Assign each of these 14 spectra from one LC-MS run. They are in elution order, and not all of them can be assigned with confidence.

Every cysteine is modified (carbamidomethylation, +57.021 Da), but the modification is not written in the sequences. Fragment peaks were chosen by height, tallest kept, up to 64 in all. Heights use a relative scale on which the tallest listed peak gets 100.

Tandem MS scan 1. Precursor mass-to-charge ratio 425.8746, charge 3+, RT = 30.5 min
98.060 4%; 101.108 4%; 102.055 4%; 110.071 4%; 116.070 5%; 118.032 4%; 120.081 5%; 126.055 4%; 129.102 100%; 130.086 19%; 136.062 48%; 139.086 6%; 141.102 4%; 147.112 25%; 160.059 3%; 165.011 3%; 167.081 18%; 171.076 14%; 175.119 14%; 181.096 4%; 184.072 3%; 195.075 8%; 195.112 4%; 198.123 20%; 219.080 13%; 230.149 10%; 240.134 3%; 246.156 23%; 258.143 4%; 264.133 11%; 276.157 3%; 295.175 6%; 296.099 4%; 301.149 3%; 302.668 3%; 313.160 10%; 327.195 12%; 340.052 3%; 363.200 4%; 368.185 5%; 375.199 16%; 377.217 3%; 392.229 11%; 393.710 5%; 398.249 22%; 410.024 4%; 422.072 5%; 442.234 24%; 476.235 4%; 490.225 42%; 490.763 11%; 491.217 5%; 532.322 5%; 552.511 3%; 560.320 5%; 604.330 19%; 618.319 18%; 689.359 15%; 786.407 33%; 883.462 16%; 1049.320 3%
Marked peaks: 490.225 -> y4; 786.407 -> y7; 442.234 -> y8(2+); 246.156 -> y2; 198.123 -> b2-98; 618.319 -> y5; 375.199 -> y3; 883.462 -> y8; 689.359 -> y6; 175.119 -> y1; 490.763 -> y9(2+); 392.229 -> b4-98; 295.175 -> b3-98; 560.320 -> b6-98; 393.710 -> y7(2+); 102.055 -> imm E; 296.099 -> b2; 363.200 -> internal PPPA; 101.108 -> a1; 301.149 -> y5-17(2+)
Best match: KS[Phospho]PPPAKDEAR
Estimated confidence: 99%
Modified residues: phosphorylation on S2 | Bond coverage: 9 of 10 | Order not fixed by the main ion series: K1-S2

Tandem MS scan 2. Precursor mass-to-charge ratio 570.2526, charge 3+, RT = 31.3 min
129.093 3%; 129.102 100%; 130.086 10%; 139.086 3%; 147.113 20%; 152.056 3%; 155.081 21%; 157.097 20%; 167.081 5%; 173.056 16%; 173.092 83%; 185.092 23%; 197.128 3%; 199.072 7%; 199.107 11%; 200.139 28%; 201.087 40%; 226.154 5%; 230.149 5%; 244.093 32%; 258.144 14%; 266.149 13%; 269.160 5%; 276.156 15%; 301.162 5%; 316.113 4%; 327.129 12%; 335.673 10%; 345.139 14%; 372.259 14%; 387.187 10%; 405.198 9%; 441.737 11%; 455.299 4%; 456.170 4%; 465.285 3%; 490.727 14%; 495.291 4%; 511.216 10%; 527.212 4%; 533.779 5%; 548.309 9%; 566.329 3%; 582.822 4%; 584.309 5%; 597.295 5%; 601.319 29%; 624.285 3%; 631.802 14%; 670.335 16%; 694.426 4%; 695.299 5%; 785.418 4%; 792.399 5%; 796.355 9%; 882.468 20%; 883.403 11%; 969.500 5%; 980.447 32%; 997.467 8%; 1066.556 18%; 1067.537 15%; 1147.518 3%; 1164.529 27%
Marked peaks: 129.102 -> y1-18; 173.092 -> a2; 201.087 -> b2; 244.093 -> internal DGA; 980.447 -> y8; 1164.529 -> y10; 882.468 -> y8-98; 147.113 -> y1; 1066.556 -> y10-98; 490.727 -> y8(2+); 345.139 -> internal DGAT; 372.259 -> y3; 883.403 -> y7; 441.737 -> y8-98(2+); 130.086 -> y1-17; 796.355 -> y6; 533.779 -> y10-98(2+); 969.500 -> y9-98; 584.309 -> y11-98(2+); 455.299 -> y4-98; 527.212 -> b6-18; 316.113 -> b3; 785.418 -> y7-98; 1147.518 -> y10-17; 624.285 -> y11-18(2+)
Best match: AEDGATPSPSNET[Phospho]PKK
Estimated confidence: 98%
Modified residues: phosphorylation on T13 | Bond coverage: 8 of 15 | Order not fixed by the main ion series: A1-E2, G4-T6, P7-S8, N11-T13, P14-K15

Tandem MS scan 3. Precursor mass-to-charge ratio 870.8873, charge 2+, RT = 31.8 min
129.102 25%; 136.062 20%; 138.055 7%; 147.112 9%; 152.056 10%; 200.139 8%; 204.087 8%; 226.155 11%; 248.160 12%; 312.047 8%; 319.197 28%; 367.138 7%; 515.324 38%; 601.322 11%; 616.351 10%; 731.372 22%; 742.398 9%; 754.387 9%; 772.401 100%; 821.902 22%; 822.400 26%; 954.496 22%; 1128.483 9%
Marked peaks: 319.197 -> y3; 822.400 -> precursor-98(2+) iso1; 129.102 -> y1-18; 821.902 -> precursor-98(2+); 248.160 -> y2; 226.155 -> b2; 1128.483 -> b11-98; 147.112 -> y1
Best match: KPEEDASSSQS[Phospho]PVATK
Estimated confidence: 55%
Next best: KPEEDASSS[Phospho]QSPVATK (prob. 10%); KPEEDASS[Phospho]SQSPVATK (prob. 10%); KPEEDAS[Phospho]SSQSPVATK (prob. 10%)
The site of the modification is ambiguous.

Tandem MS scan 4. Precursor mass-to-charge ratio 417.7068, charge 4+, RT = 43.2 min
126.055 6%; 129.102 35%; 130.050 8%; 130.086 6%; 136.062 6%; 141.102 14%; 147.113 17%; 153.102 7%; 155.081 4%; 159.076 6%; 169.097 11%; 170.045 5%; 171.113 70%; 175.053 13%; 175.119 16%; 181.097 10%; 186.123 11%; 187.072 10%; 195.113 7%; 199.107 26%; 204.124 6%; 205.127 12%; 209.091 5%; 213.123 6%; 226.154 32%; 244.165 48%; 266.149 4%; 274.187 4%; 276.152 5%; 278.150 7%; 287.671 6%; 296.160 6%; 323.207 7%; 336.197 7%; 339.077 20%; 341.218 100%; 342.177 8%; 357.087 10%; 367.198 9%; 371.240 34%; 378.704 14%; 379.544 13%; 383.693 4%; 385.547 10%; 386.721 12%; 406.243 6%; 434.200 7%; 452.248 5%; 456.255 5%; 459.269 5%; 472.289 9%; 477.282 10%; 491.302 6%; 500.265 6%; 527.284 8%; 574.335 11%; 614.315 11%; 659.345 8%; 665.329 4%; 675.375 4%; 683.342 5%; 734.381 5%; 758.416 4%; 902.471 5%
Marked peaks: 341.218 -> y3; 171.113 -> y3(2+); 244.165 -> y2; 129.102 -> y1-18; 226.154 -> y2-18; 199.107 -> b2; 147.113 -> y1; 141.102 -> internal PA-28; 386.721 -> b8-98(2+); 574.335 -> b6-18; 169.097 -> internal PA; 614.315 -> y6; 187.072 -> internal GE; 181.097 -> b2-18; 367.198 -> b4; 527.284 -> y5; 195.113 -> internal PP; 323.207 -> y3-18; 278.150 -> b3-18; 130.086 -> y1-17; 296.160 -> b3; 159.076 -> internal GE-28; 287.671 -> b6-18(2+); 452.248 -> y4-18; 683.342 -> y7-18; 675.375 -> b7-98; 266.149 -> internal PPA
Best match: TPPAPKT[Phospho]PPSSGEPPK
Estimated confidence: 80%
Next best: TPPAPKTPPS[Phospho]SGEPPK (prob. 15%)
The site of the modification is ambiguous.

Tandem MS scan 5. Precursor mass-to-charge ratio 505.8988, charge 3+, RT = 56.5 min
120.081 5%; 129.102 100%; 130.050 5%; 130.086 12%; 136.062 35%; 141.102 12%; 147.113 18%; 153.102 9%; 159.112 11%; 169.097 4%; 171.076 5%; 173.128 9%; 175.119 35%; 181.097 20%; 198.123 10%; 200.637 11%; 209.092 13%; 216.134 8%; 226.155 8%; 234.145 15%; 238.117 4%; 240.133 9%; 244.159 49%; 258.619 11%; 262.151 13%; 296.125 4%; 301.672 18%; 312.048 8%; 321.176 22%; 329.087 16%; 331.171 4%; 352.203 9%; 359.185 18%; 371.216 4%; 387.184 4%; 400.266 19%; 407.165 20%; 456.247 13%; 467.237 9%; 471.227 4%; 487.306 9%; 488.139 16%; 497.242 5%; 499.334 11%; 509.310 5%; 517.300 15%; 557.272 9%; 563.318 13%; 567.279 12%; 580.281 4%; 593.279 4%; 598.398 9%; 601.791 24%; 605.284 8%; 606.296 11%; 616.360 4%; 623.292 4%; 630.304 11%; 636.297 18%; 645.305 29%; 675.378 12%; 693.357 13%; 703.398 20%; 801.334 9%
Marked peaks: 244.159 -> y4(2+); 175.119 -> y1; 645.305 -> y12-98(2+); 601.791 -> y11-98(2+); 301.672 -> y5(2+); 359.185 -> y6(2+); 567.279 -> y10(2+); 198.123 -> b2-18; 487.306 -> y4; 216.134 -> b2; 371.216 -> y3-17
Best match: KSS[Phospho]TSIDDDVGRR
Estimated confidence: 95%
Modified residues: phosphorylation on S3 | Bond coverage: 6 of 12 | Order not fixed by the main ion series: K1-S2, T4-D7, V10-R12

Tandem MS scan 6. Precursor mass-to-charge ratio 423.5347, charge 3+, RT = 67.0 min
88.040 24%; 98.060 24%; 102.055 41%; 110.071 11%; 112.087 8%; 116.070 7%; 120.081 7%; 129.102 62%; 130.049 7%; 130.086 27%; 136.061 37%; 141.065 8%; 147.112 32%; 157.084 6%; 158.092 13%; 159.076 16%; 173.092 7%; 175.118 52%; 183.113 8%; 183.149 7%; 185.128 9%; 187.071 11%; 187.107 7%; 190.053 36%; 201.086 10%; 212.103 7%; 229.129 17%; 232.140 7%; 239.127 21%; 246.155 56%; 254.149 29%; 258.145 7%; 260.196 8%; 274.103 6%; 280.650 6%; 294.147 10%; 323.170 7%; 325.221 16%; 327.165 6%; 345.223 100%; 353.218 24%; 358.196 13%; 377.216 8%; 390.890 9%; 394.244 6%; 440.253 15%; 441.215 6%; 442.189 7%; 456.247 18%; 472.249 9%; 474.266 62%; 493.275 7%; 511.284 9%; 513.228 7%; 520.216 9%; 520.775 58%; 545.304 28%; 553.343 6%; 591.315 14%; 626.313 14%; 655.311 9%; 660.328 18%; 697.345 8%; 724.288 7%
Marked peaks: 345.223 -> y3; 474.266 -> y4; 246.155 -> y2; 175.118 -> y1; 102.055 -> imm E; 254.149 -> b3-98; 545.304 -> y5; 353.218 -> b4-98; 88.040 -> imm D; 660.328 -> y6; 229.129 -> y2-17; 159.076 -> internal SA; 440.253 -> b5-98; 626.313 -> b7-98; 158.092 -> y1-17; 187.071 -> internal AD; 201.086 -> internal AE; 511.284 -> b6-98; 185.128 -> b2; 520.216 -> b5-18; 112.087 -> imm R-17; 697.345 -> b8-98; 141.065 -> internal SA-18; 173.092 -> internal AE-28; 724.288 -> b7; 258.145 -> internal VSA; 187.107 -> internal VS; 274.103 -> internal SAD
Best match: LAS[Phospho]VSADAEVAR
Estimated confidence: 90%
Next best: LASVS[Phospho]ADAEVAR (prob. 10%)
The site of the modification is ambiguous.
Modified residues: phosphorylation on S3 | Bond coverage: 7 of 11 | Order not fixed by the main ion series: L1-A2, S3-A6

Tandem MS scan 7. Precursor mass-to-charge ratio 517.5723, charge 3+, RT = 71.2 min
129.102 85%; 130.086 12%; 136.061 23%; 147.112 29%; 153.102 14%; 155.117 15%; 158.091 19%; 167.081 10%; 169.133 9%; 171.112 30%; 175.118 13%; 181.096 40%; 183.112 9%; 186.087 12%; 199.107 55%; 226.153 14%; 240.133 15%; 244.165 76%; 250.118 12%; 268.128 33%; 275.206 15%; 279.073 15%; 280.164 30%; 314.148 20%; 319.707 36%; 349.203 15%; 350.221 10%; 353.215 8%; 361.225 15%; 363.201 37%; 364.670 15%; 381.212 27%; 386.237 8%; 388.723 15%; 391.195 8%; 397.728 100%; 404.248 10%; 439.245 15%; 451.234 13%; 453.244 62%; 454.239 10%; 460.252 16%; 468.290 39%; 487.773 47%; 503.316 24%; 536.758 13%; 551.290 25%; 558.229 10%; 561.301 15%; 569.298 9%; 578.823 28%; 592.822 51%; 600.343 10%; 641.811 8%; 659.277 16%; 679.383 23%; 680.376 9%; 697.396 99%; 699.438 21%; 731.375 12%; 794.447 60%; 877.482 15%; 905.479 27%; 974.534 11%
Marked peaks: 397.728 -> y7(2+); 697.396 -> y6; 129.102 -> y1-18; 244.165 -> y2; 794.447 -> y7; 487.773 -> y9-98(2+); 181.096 -> b2-98; 268.128 -> b3-98; 147.112 -> y1; 381.212 -> b4-98; 551.290 -> internal PPARE; 679.383 -> y6-18; 659.277 -> b6-98; 349.203 -> y6(2+); 439.245 -> y8-98(2+); 388.723 -> y7-18(2+); 279.073 -> b2; 877.482 -> y8-98; 226.153 -> y2-18; 536.758 -> y9(2+); 130.086 -> y1-17; 974.534 -> y9-98; 558.229 -> b5-18; 600.343 -> y5; 454.239 -> internal PARE; 680.376 -> y6-17
Best match: T[Phospho]PSLPT[Phospho]PPAREPK
Estimated confidence: 85%
Next best: TPS[Phospho]LPT[Phospho]PPAREPK (prob. 10%)
The site of the modification is ambiguous.
Modified residues: phosphorylation on T1 and phosphorylation on T6 | Bond coverage: 7 of 12 | Order not fixed by the main ion series: T1-P2, S3-L4, P5-T6, A9-E11

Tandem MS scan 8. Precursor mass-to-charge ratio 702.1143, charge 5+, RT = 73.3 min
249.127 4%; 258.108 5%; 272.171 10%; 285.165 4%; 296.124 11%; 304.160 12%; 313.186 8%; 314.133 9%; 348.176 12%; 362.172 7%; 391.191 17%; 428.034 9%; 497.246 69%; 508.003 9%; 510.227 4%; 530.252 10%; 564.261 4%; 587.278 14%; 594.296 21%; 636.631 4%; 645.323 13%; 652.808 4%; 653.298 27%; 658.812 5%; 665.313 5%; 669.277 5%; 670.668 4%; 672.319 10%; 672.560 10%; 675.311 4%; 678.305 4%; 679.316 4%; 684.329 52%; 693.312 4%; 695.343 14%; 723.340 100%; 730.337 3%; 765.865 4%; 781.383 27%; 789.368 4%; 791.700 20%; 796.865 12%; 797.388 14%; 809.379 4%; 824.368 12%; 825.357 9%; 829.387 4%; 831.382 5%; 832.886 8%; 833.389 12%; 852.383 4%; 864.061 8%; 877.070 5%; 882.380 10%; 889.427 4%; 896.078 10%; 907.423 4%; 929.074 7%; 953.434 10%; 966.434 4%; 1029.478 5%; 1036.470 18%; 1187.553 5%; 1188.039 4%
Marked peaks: 723.340 -> b7; 497.246 -> b5; 684.329 -> y6; 781.383 -> y7; 594.296 -> b6; 1036.470 -> b10; 391.191 -> y7(2+); 587.278 -> y5; 695.343 -> a7; 304.160 -> y2; 824.368 -> y22(3+); 296.124 -> internal EPS-18; 530.252 -> y4; 314.133 -> internal EPS; 313.186 -> internal PSK; 362.172 -> b7(2+); 258.108 -> internal QE; 809.379 -> y15-98(2+); 907.423 -> b9; 966.434 -> y18-98(2+); 889.427 -> b9-18; 510.227 -> b10-17(2+); 285.165 -> b3; 765.865 -> y14-98(2+); 249.127 -> b5(2+); 730.337 -> b14-18(2+)
Best match: AGRPDPEPSEPSKEGQESSDRQPPS[Phospho]PPGPEER
Estimated confidence: 80%
Next best: AGRPDPEPSEPSKEGQESS[Phospho]DRQPPSPPGPEER (prob. 5%)
The site of the modification is ambiguous.

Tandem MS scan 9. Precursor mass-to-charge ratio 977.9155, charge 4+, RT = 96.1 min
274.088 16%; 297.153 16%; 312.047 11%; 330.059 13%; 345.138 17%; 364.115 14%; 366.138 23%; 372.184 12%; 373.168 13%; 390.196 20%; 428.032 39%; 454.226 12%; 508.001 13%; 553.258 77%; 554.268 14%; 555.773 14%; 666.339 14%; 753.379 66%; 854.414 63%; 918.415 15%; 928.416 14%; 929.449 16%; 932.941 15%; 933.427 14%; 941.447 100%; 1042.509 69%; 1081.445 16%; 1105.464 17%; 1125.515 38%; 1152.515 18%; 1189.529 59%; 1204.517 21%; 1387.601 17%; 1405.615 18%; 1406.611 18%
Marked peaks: 941.447 -> y8; 553.258 -> y4; 1042.509 -> y9; 753.379 -> y6; 854.414 -> y7; 1189.529 -> y10; 390.196 -> y3; 1406.611 -> y12 iso1; 1405.615 -> y12; 345.138 -> b4; 1387.601 -> y12-18; 1105.464 -> b20-98(2+); 364.115 -> internal SEM[Oxidation]; 666.339 -> y5; 373.168 -> y3-17; 372.184 -> y3-18
Best match: GAESPFEEKSEKQSS[Phospho]PDQVS[Phospho]PVSEM[Oxidation]TSTSLYQDK
Estimated confidence: 35%
Next best: GAESPFEEKSEKQS[Phospho]S[Phospho]PDQVSPVSEM[Oxidation]TSTSLYQDK (prob. 10%); GAESPFEEKS[Phospho]EKQSS[Phospho]PDQVSPVSEM[Oxidation]TSTSLYQDK (prob. 10%); GAESPFEEKSEKQS[Phospho]SPDQVS[Phospho]PVSEM[Oxidation]TSTSLYQDK (prob. 10%); something else (prob. 35%)
The site of the modification is ambiguous.

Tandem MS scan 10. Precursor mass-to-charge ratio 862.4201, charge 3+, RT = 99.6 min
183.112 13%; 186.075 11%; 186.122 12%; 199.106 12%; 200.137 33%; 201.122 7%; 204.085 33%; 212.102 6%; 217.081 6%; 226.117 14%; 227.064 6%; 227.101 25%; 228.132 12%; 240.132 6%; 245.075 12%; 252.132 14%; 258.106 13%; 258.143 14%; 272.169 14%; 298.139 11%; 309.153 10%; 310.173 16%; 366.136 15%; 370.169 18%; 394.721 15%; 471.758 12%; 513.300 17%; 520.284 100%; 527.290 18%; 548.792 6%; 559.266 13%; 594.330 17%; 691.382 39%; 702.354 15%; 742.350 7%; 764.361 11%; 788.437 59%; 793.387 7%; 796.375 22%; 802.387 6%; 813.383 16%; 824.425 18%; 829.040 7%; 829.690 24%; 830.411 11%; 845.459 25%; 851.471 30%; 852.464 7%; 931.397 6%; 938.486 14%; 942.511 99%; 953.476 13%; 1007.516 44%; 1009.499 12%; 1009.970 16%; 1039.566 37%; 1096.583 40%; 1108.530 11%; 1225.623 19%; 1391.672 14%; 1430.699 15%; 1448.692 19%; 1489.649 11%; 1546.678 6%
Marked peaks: 520.284 -> y11(2+); 942.511 -> y10; 788.437 -> y8; 1007.516 -> b10-98; 1096.583 -> y12; 691.382 -> y7; 1039.566 -> y11; 200.137 -> internal NL-28; 851.471 -> b8; 845.459 -> y9; 1448.692 -> b15-98; 1225.623 -> y13; 527.290 -> b5; 594.330 -> y6; 394.721 -> y8(2+); 272.169 -> y2; 226.117 -> internal GPA; 1391.672 -> b14-98; 252.132 -> internal GPP; 258.106 -> b3; 183.112 -> internal LS-18; 471.758 -> y10(2+); 228.132 -> internal NL; 1489.649 -> b14; 309.153 -> internal GPPG; 201.122 -> internal LS; 212.102 -> internal PN; 1546.678 -> b15; 548.792 -> y12(2+)
Best match: AADRLPNLSS[Phospho]PSAEGPPGPPPGPAPR
Estimated confidence: 85%
Next best: AADRLPNLS[Phospho]SPSAEGPPGPPPGPAPR (prob. 5%); AADRLPNLSSPS[Phospho]AEGPPGPPPGPAPR (prob. 5%)
The site of the modification is ambiguous.
Modified residues: phosphorylation on S10 | Bond coverage: 12 of 25 | Order not fixed by the main ion series: A1-D3, R4-L5, P6-L8, S9-A13, P21-A24, P25-R26

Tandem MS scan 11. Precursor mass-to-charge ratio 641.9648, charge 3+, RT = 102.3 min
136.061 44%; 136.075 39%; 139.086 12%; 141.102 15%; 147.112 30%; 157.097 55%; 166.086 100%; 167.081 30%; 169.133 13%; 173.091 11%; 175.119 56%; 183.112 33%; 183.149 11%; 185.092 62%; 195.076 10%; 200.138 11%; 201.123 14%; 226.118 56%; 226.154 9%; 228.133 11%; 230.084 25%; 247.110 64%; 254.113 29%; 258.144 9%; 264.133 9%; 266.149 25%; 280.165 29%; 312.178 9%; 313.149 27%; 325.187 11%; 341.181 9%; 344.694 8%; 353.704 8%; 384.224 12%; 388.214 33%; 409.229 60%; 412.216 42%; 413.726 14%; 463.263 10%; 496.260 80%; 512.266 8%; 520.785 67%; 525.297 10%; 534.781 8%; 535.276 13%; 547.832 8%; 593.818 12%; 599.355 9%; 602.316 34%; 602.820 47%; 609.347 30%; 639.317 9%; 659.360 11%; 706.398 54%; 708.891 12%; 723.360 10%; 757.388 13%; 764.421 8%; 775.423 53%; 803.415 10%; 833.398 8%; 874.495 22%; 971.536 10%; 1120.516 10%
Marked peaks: 496.260 -> y4; 185.092 -> b2; 409.229 -> y3; 175.119 -> y1; 226.118 -> internal PQ; 157.097 -> a2; 706.398 -> y6; 775.423 -> y7-98; 412.216 -> b4; 136.075 -> imm Y; 388.214 -> y7-98(2+); 183.112 -> internal LS-18; 167.081 -> b2-18; 609.347 -> y5; 313.149 -> b3; 874.495 -> y8-98; 201.123 -> internal LS; 757.388 -> b7-98; 384.224 -> a4; 200.138 -> internal QV-28; 228.133 -> internal QV; 325.187 -> internal PQV; 525.297 -> b5; 971.536 -> y9-98; 1120.516 -> b10-98; 312.178 -> y2; 353.704 -> y6(2+); 344.694 -> y6-18(2+)
Best match: SPQVLYS[Phospho]PVS[Phospho]PLSPHR
Estimated confidence: 90%
Next best: SPQVLY[Phospho]SPVS[Phospho]PLSPHR (prob. 10%)
The site of the modification is ambiguous.
Modified residues: phosphorylation on S7 and phosphorylation on S10 | Bond coverage: 10 of 15 | Order not fixed by the main ion series: S1-P2, Y6-S10

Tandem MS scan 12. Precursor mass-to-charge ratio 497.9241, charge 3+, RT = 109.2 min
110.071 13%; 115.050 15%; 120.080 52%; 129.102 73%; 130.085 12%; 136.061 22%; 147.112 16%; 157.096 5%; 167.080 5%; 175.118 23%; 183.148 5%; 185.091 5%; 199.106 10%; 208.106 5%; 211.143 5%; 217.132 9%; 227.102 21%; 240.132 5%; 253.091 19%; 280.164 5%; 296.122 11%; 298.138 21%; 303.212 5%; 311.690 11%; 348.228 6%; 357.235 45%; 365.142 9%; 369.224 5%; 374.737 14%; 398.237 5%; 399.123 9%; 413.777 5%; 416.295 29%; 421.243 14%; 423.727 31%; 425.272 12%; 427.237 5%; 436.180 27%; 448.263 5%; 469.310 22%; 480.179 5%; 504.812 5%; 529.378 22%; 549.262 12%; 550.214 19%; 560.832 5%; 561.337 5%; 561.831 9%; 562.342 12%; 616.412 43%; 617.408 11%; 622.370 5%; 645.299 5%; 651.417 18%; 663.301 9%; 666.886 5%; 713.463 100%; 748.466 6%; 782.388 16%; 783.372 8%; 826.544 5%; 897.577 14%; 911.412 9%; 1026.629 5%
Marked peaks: 713.463 -> y6; 357.235 -> y6(2+); 616.412 -> y5; 416.295 -> y3; 175.118 -> y1; 529.378 -> y4; 298.138 -> internal PEA; 115.050 -> b2; 897.577 -> y8; 562.342 -> y10(2+); 348.228 -> y6-18(2+); 1026.629 -> y9; 826.544 -> y7; 504.812 -> y9-18(2+); 413.777 -> y7(2+); 303.212 -> y2
Best match: GGSS[Phospho]PEALPSLLKR
Estimated confidence: 75%
Next best: GGS[Phospho]SPEALPSLLKR (prob. 25%)
The site of the modification is ambiguous.

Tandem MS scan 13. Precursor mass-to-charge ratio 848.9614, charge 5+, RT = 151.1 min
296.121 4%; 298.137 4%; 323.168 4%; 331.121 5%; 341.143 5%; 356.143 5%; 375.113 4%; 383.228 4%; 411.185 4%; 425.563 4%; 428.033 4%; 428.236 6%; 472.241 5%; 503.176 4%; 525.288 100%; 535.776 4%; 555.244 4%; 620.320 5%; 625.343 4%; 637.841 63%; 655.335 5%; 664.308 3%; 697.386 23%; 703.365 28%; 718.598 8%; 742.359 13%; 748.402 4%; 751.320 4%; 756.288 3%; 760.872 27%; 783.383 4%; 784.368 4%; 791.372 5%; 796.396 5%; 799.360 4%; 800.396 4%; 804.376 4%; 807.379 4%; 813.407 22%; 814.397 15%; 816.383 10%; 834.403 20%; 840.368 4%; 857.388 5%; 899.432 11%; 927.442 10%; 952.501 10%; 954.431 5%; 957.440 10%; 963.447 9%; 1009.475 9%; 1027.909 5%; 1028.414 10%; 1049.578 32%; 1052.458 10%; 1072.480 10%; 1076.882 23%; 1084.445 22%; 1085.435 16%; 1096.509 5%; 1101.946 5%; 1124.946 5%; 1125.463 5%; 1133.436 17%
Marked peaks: 525.288 -> y9(2+); 637.841 -> y11(2+); 1049.578 -> y9; 703.365 -> y12(2+); 760.872 -> y13(2+); 813.407 -> b9; 834.403 -> y14(2+); 742.359 -> b8; 952.501 -> y8; 1072.480 -> b12; 963.447 -> y16(2+); 428.236 -> y7(2+); 655.335 -> b7; 954.431 -> y16-18(2+); 331.121 -> b4; 375.113 -> internal SGDD; 425.563 -> y11(3+); 323.168 -> internal PQP
Best match: GSGEKPVSASGDDTES[Phospho]LHS[Phospho]QGEEEFDMPQPPHGHVLHR
Estimated confidence: 40%
Next best: GSGEKPVSASGDDT[Phospho]ESLHS[Phospho]QGEEEFDMPQPPHGHVLHR (prob. 25%); GSGEKPVSASGDDT[Phospho]ES[Phospho]LHSQGEEEFDMPQPPHGHVLHR (prob. 20%); something else (prob. 15%)
The site of the modification is ambiguous.

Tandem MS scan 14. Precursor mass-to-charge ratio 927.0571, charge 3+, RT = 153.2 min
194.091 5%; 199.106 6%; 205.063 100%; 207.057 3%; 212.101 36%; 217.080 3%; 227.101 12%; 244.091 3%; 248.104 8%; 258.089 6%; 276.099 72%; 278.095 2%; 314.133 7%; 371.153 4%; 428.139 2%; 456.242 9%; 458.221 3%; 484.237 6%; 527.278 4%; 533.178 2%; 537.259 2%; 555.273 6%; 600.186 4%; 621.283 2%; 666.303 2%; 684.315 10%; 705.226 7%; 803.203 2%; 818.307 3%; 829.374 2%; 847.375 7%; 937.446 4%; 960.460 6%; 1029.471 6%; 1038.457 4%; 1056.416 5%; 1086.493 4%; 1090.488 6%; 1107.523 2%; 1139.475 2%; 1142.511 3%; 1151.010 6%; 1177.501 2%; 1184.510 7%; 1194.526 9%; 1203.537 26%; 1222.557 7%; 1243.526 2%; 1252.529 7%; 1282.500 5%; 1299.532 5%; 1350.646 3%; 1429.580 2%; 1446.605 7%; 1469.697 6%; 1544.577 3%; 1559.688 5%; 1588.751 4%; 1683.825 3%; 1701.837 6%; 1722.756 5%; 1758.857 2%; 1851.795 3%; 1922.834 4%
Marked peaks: 205.063 -> b2; 276.099 -> b3; 212.101 -> b3-64; 1203.537 -> y22-98(2+); 227.101 -> internal PE; 248.104 -> a3; 1446.605 -> y13-98; 1184.510 -> y11-98; 705.226 -> y7-98; 314.133 -> internal PES; 1252.529 -> y22(2+); 484.237 -> internal PESGL; 555.273 -> internal PESGLA; 199.106 -> internal PE-28; 258.089 -> b3-18; 1090.488 -> y20-98(2+); 1056.416 -> y10-98; 1722.756 -> y15-98; 1559.688 -> y14-98; 1299.532 -> y12-98; 1922.834 -> y17-98; 371.153 -> internal PESG; 217.080 -> y2-98; 818.307 -> y8-98; 1851.795 -> y16-98; 244.091 -> internal NE; 1544.577 -> y13; 1139.475 -> y20(2+); 1243.526 -> y22-18(2+); 533.178 -> y5-98; 803.203 -> y7
Best match: M[Oxidation]GAPESGLAEYLFDKHTLGDSDNES[Phospho]
Estimated confidence: 90%
Next best: M[Oxidation]GAPESGLAEYLFDKHTLGDS[Phospho]DNES (prob. 10%)
The site of the modification is ambiguous.
Modified residues: oxidation on M1 and phosphorylation on S25 | Bond coverage: 5 of 24 | Order not fixed by the main ion series: M1-G2, P4-E5, S6-L12, F13-L18, G19-S25

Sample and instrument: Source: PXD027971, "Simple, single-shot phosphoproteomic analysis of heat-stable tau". The study's record names Macaca mulatta and Rattus norvegicus. The sample: material: dorsolateral prefrontal cortex; time: 15.5 years of age; age group: young; extract: heat-stable fraction, TiO2 phosphopeptide enrichment. The digesting enzyme was trypsin. The measurements were made on Q Exactive.